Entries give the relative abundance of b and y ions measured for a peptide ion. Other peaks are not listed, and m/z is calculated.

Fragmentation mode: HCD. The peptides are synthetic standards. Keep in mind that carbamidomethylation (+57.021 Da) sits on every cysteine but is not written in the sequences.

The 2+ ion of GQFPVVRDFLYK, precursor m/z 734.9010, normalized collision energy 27
147.113|245 y1
186.087|769 b2
310.176|491 y2
333.156|192 b3
423.260|60 y3
568.827|743 y9^2
570.329|175 y4
580.317|24 b10^2
642.361|553 y10^2
661.848|31 b11^2
841.457|87 y6
899.473|220 b8
940.525|96 y7
1039.594|84 y8
1046.542|143 b9
1136.646|999 y9
1159.626|619 b10
1283.715|212 y10
1322.689|327 b11

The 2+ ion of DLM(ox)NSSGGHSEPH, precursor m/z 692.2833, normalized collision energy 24
156.077|183 y1
229.118|99 b2
253.130|917 y2
376.154|266 b3
382.172|70 y3
469.204|200 y4
490.197|80 b4
504.710|60 y10^2
577.229|184 b5
578.228|999 y11^2
606.263|107 y5
614.749|20 b12^2
634.770|353 y12^2
663.284|84 y6
664.261|35 b6
720.306|244 y7
807.338|432 y8
894.370|253 y9
915.362|122 b9
1002.395|73 b10
1008.413|404 y10
1131.437|491 b11
1155.448|58 y11
1228.490|43 b12

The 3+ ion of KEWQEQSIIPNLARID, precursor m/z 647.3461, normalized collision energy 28
134.045|37 y1
247.129|61 y2
258.145|10 b2
399.727|551 y7^2
403.230|20 y3
415.196|18 b6^2
444.224|17 b3
456.269|70 y8^2
458.712|75 b7^2
474.267|57 y4
571.796|15 b9^2
572.283|18 b4
587.351|68 y5
701.394|86 y6
798.447|999 y7
829.384|37 b6
911.531|66 y8
916.416|152 b7
1029.500|285 b8
1142.584|144 b9

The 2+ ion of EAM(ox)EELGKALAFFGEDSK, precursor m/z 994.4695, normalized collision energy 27
147.113|129 y1
201.087|31 b2
234.145|999 y2
348.122|185 b3
349.172|338 y3
477.165|167 b4
478.214|109 y4
535.236|642 y5
606.208|355 b5
635.327|46 y12^2
682.304|631 y6
691.869|44 y13^2
719.292|306 b6
756.391|124 y14^2
776.313|113 b7
820.387|17 b15^2
820.912|111 y15^2
829.373|700 y7
894.430|305 y16^2
900.410|664 y8
904.408|109 b8
921.417|24 b17^2
929.948|257 y17^2
975.445|251 b9
1013.494|486 y9
1084.531|698 y10
1088.529|289 b10
1159.566|180 b11
1212.626|225 y11
1269.647|888 y12
1306.635|149 b12
1382.731|362 y13
1453.703|107 b13
1511.774|137 y14
1639.767|42 b15
1640.817|110 y15
1754.794|191 b16
1841.826|27 b17

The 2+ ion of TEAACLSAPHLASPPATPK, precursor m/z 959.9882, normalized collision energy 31
147.113|133 y1
231.098|272 b2
244.166|999 y2
302.135|417 b3
345.213|180 y3
373.172|216 b4
509.788|39 y10^2
513.303|98 y5
533.202|118 b5
558.314|72 y11^2
593.833|12 y12^2
610.356|922 y6
637.349|28 y13^2
646.286|64 b6
693.891|39 y14^2
697.388|260 y7
733.319|53 b7
768.425|231 y8
773.906|65 y15^2
804.356|54 b8
809.424|62 y16^2
844.943|87 y17^2
881.509|160 y9
909.464|15 y18^2
1018.568|84 y10
1038.467|97 b10
1115.621|822 y11
1151.551|110 b11
1186.658|182 y12
1222.589|149 b12
1273.690|350 y13
1309.620|223 b13
1386.774|94 y14
1546.805|86 y15
1574.763|46 b16
1617.842|22 y16
1675.811|91 b17
1688.879|18 y17

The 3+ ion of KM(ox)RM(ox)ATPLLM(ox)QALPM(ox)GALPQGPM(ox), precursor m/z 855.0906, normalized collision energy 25
166.053|142 y1
263.106|999 y2
320.127|271 y3
376.183|36 b6^2
545.239|458 y5
658.323|42 y6
767.401|134 b13^2
953.474|103 b17^2
1010.017|487 b18^2
1030.470|76 y10
1122.572|200 b20^2
1151.083|155 b21^2

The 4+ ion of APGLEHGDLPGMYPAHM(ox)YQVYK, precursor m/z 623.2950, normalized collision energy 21
147.113|37 y1
169.097|179 b2
226.119|19 b3
303.156|50 b6^2
310.176|18 y2
331.666|16 b7^2
339.203|18 b4
389.180|141 b8^2
445.722|509 b9^2
492.734|16 y7^2
494.248|79 b10^2
522.759|46 b11^2
534.248|999 y13^3
571.942|60 y14^3
576.779|73 y9^2
588.279|38 b12^2
605.304|76 b6
658.311|56 y10^2
674.978|25 y17^3
717.992|37 y18^3
723.831|32 y11^2
752.342|189 y12^2
753.856|15 b15^2
755.687|28 y19^3
774.694|770 y20^3
777.353|91 b8
800.868|701 y13^2
807.045|229 y21^3
857.410|47 y14^2
890.437|305 b9
943.434|22 y16^2
1041.464|49 b19^2

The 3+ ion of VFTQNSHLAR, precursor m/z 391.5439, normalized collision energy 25
175.119|52 y1
246.156|64 y2
247.144|117 b2
292.169|9 y5^2
349.191|57 y6^2
359.240|77 y3
413.220|120 y7^2
463.744|999 y8^2
464.238|375 b8^2
496.299|82 y4
499.756|64 b9^2
537.278|516 y9^2
583.331|113 y5
697.374|343 y6
825.433|107 y7

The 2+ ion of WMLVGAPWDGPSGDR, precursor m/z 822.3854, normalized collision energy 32
175.119|101 y1
318.127|679 b2
347.167|23 y3
431.211|298 b3
434.199|11 y4
493.720|142 y9^2
529.239|7 y10^2
530.280|20 b4
531.252|51 y5
587.301|10 b5
588.274|942 y6
607.283|9 y12^2
658.338|37 b6
703.301|83 y7
889.380|55 y8
986.433|999 y9
1057.470|160 y10
1114.491|867 y11
1213.560|385 y12
1326.644|291 y13
1457.684|47 y14

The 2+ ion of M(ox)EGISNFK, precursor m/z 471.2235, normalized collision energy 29
147.113|154 y1
277.085|282 b2
294.181|186 y2
304.674|4 y5^2
334.107|139 b3
408.224|144 y3
447.191|36 b4
495.256|767 y4
534.223|4 b5
608.340|163 y5
665.362|999 y6
794.404|233 y7